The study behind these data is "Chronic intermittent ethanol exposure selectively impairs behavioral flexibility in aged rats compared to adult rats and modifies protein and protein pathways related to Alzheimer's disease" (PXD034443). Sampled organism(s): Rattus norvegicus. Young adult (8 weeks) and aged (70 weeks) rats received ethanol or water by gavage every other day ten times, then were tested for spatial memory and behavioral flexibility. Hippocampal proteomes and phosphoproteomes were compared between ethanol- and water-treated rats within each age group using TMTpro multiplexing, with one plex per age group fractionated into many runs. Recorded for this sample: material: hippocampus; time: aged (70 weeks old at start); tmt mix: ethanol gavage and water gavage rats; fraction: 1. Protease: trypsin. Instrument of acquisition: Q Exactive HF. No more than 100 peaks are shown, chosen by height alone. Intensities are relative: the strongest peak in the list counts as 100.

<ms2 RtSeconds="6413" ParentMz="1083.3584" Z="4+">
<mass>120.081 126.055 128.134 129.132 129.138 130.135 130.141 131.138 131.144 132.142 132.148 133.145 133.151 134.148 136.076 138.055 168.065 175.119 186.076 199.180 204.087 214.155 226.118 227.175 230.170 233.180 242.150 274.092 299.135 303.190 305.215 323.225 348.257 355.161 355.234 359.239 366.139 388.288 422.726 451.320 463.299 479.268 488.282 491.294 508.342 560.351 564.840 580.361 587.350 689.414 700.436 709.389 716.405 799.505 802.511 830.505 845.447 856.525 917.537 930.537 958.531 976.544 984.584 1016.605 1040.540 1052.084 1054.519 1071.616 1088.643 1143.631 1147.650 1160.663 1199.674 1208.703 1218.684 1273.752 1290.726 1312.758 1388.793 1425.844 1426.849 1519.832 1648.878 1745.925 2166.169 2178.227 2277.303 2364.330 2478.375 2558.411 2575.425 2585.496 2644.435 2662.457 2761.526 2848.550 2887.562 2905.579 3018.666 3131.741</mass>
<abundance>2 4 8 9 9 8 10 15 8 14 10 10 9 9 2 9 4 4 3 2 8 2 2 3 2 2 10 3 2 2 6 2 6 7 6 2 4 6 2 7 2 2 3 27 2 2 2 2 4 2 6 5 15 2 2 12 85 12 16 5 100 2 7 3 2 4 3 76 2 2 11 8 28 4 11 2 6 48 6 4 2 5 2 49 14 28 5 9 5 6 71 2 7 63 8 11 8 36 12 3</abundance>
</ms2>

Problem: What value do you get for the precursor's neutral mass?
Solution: Mass (neutral) 4329.404 Da, computed as (m/z − 1.00728) × 4.

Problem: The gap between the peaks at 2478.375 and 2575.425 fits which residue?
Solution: gap=97.050; residue=proline (P); residue mass=97.053

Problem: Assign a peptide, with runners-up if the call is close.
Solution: [TMTpro]-WPQELLQLLGSVSPNSVK[TMTpro]PEMVAAYQGVLVELAR
Conf.: 0.99

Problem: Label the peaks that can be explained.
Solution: 128.134 reporter | 129.132 reporter | 129.138 reporter | 130.135 reporter | 130.141 reporter | 131.138 reporter | 131.144 reporter | 132.142 reporter | 132.148 reporter | 133.145 reporter | 133.151 reporter | 134.148 reporter | 136.076 immonium Y | 175.119 y1 | 199.180 int(LL-CO) | 214.155 int(LQ-CO) | 226.118 int(PQ) | 227.175 int(LL) | 242.150 int(LQ) | 299.135 int(SPN) | 305.215 whole tag | 355.161 int(PQE) | 355.234 int(LLQ) | 359.239 y3 | 463.299 a1 | 488.282 y4 | 491.294 b1 | 560.351 a2 | 587.350 y5 | 700.436 y6 | 709.389 int(PQELLQ) | 716.405 b3 | 799.505 y7 | 830.505 int(PNSVK[TMTpro]) | 845.447 b4 | 856.525 y8 | 930.537 a5 | 958.531 b5 | 984.584 y9 | 1071.616 b6 | 1147.650 y10 | 1199.674 b7 | 1218.684 y11 | 1312.758 b8 | 1388.793 y13 | 1425.844 b9 | 1426.849 b9 M+1 | 1519.832 y14 | 1648.878 y15 | 1745.925 y16 | 2178.227 y17 | 2277.303 y18 | 2364.330 y19 | 2478.375 y20 | 2558.411 y21-NH3 | 2575.425 y21 | 2585.496 b18 | 2644.435 y22-H2O | 2662.457 y22 | 2761.526 y23 | 2848.550 y24 | 2887.562 y25-H2O | 2905.579 y25 | 3018.666 y26 | 3131.741 y27

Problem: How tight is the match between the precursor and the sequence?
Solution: -0.3 ppm, based on a calculated m/z of 1083.3587.

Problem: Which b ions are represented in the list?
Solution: b1, b3, b4, b5, b6, b7, b8, b9 and b18.

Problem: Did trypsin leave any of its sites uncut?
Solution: No, none.

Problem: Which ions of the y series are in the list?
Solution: y1, y3, y4, y5, y6, y7, y8, y9, y10, y11, y13, y14, y15, y16, y17, y18, y19, y20, y21, y22, y23, y24, y25, y26 and y27.